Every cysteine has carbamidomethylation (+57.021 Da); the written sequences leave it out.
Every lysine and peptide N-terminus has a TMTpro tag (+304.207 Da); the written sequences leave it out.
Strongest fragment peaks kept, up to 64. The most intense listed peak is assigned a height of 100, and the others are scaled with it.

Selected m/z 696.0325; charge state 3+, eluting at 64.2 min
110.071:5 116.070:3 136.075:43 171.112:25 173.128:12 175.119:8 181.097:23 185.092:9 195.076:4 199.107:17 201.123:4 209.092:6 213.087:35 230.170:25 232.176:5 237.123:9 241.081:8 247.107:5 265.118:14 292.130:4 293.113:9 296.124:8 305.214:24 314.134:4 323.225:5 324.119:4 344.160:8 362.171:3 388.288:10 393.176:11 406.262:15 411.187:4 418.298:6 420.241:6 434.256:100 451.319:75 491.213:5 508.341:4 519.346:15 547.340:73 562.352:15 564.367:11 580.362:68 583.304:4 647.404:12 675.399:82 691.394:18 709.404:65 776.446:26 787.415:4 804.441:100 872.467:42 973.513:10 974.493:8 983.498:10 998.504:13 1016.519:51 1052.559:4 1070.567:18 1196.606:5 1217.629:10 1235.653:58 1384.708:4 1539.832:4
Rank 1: EIQEPDPTYEEK 0.99
Modifications: only the fixed ones
Precursor error: -0.3 ppm
Backbone bonds with an ion: 10 of 11
Protein match: SWI/SNF-related matrix-associated actin-dependent regulator of chromatin subfamily A member 5 (Smarca5, Q91ZW3)
Residues whose order the peaks leave open: P5-D6
Annotation: {"Imm-Y": 136.075, "int PT-CO": 171.112, "int PT-H2O": 181.097, "int PD-CO": 185.092, "int PT": 199.107, "int PD": 213.087, "int TY-CO": 237.123, "int TY-H2O": 247.107, "int TY": 265.118, "int YE": 293.113, "int DPT-H2O": 296.124, "cleaved tag": 305.214, "int DPT": 314.134, "int PTY-H2O": 344.160, "int PTY": 362.171, "a1": 406.262, "int PDPT": 411.187, "b1": 434.256, "y1": 451.319, "int PTYE": 491.213, "a2": 519.346, "b2": 547.340, "y2-H2O": 562.352, "y2": 580.362, "a3": 647.404, "b3": 675.399, "y3-H2O": 691.394, "y3": 709.404, "a4": 776.446, "b4-NH3": 787.415, "b4": 804.441, "y4": 872.467, "y5": 973.513, "b6-H2O": 998.504, "b6": 1016.519, "y6-H2O": 1052.559, "y6": 1070.567, "b8-H2O": 1196.606}

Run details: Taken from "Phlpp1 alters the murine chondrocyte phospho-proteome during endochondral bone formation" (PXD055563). The origin of the sample is Mus musculus. The sample: material: chondrocytes; extract: total protein (unenriched); fraction: 09. Enzyme used for proteolysis: trypsin. These spectra were measured on Orbitrap Fusion Lumos.